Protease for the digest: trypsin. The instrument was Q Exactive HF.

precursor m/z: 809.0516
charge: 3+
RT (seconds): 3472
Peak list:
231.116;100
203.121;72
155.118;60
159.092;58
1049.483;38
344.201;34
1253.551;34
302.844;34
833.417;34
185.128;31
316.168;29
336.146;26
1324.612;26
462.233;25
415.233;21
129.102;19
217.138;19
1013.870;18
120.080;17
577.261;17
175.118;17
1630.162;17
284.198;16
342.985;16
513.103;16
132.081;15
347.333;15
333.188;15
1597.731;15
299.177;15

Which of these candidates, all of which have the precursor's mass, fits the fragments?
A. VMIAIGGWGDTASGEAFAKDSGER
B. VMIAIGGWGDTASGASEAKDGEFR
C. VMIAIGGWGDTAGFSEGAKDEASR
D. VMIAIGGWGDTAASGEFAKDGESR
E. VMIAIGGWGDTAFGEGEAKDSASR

Answer: C
Matched b and y ions by option: 7 for A, 7 for B, 12 for C, 7 for D and 9 for E.

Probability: 0.99
Peak labels:
b2+	231.116
a2+	203.121
W immonium	159.092
y10+	1049.483
b3+	344.201
y12+	1253.551
y8+	833.417
internal IA	185.128
y3-NH3+	316.168
y13+	1324.612
y4+	462.233
b4+	415.233
F immonium	120.080
y5+	577.261
y1+	175.118
y3+	333.188
y16+	1597.731